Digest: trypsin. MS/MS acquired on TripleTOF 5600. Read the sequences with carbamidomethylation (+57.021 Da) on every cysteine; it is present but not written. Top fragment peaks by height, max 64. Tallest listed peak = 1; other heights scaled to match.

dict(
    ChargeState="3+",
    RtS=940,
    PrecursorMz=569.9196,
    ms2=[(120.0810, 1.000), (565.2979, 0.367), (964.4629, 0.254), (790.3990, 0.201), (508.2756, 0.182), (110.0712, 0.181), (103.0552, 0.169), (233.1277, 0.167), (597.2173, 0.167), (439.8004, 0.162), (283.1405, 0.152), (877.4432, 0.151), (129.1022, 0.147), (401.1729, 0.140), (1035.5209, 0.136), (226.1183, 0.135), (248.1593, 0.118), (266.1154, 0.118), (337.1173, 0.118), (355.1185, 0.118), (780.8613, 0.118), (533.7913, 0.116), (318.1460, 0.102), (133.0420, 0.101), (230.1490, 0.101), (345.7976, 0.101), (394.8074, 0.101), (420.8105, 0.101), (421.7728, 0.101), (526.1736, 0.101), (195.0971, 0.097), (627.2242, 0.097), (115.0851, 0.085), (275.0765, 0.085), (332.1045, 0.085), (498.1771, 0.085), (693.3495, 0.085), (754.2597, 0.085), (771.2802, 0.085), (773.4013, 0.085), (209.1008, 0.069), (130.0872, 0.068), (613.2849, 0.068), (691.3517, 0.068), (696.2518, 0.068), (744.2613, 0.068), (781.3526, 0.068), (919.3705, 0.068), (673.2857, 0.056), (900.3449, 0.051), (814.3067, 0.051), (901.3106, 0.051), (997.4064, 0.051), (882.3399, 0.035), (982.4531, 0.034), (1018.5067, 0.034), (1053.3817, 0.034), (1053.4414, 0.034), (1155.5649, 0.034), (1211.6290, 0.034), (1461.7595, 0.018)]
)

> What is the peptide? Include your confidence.
FGNCGHASSPQGPYTK
Estimated probability: 0.99

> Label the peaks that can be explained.
110.0712 [H immonium] | 120.0810 [F immonium] | 129.1022 [y1-H2O] | 130.0872 [y1-NH3] | 133.0420 [C(cam) immonium] | 209.1008 [int HA] | 226.1183 [int PQ] | 230.1490 [y2-H2O] | 248.1593 [y2] | 283.1405 [int PQG] | 318.1460 [int GPY] | 332.1045 [int GNC] | 355.1185 [int CGH] | 508.2756 [y4] | 565.2979 [y5] | 693.3495 [y6] | 780.8613 [y15^2] | 790.3990 [y7] | 814.3067 [b8-NH3] | 877.4432 [y8] | 900.3449 [b9-H2O] | 901.3106 [b9-NH3] | 964.4629 [y9] | 997.4064 [b10-H2O] | 1035.5209 [y10] | 1155.5649 [y11-NH3]

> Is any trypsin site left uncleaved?
No.

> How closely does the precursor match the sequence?
Calculated m/z 569.9230 implies an error of -5.9 ppm.

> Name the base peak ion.
For m/z 120.0810, the assignment is F immonium: the immonium ion of phenylalanine.